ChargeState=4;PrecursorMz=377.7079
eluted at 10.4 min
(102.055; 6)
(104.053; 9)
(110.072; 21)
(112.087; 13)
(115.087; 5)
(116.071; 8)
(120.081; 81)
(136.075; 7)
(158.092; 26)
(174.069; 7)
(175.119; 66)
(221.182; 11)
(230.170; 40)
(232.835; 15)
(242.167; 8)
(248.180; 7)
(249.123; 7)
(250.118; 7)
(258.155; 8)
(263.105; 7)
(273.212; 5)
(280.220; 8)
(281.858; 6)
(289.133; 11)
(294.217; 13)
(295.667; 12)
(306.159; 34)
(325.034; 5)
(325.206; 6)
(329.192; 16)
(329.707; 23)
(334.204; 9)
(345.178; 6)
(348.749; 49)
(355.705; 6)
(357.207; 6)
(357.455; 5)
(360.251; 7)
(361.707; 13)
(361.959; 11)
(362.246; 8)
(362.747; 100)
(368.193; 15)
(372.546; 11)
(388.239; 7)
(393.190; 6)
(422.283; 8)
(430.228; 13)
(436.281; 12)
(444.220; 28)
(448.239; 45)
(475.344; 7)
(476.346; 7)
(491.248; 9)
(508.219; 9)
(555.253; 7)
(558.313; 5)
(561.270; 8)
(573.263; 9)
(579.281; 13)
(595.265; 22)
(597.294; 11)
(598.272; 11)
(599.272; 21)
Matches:
  [+229.1629]-K[+229.1629]HFEDAM[+15.9949]R (0.99)
PTMs: a TMT 6/10/11-plex tag on the N-terminus, a TMT 6/10/11-plex tag on K1 and oxidation on M7
Formula: C60[13C]8H108N16[15N]2O18S
Monoisotopic mass: 1506.8019 Da
Precursor mass error: +0.4 ppm
Bond coverage: 6 of 7
Protein: (Fe-S)-binding protein (DQK91_09065, A0A6P1ZGE9)
Position in protein: 264-271
Species: Oceanidesulfovibrio marinus
Precursor neutral mass: 1506.802 Da
Residues the ladder does not order: A6-M7
Identified fragments:
* 102.055 = immonium E
* 104.053 = immonium M
* 110.072 = immonium H
* 112.087 = immonium R-NH3
* 120.081 = immonium F
* 158.092 = y1-NH3
* 175.119 = y1
* 230.170 = intact tag
* 242.167 = b2^3
* 258.155 = y2-CH4SO
* 294.217 = b1^2
* 329.192 = y3-CH4SO
* 334.204 = b4^3
* 361.707 = parent-CH4SO^4
* 361.959 = parent-CH4SO^4 iso1
* 362.747 = b2^2
* 372.546 = b5^3
* 393.190 = y3
* 436.281 = b3^2
* 444.220 = y4-CH4SO
* 508.219 = y4
* 558.313 = b5^2
* 573.263 = y5-CH4SO

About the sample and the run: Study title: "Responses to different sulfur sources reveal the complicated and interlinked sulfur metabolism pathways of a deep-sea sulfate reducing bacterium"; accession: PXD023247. The sample was taken from Oceanidesulfovibrio marinus. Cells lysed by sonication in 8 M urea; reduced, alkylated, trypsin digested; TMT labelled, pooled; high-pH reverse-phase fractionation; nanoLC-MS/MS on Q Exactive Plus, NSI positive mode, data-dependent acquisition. The sample: run type: fraction series; strain: CS1; material: cells. The digesting enzyme was trypsin. The fragmentation method was HCD, and the measurements were made on Q Exactive Plus.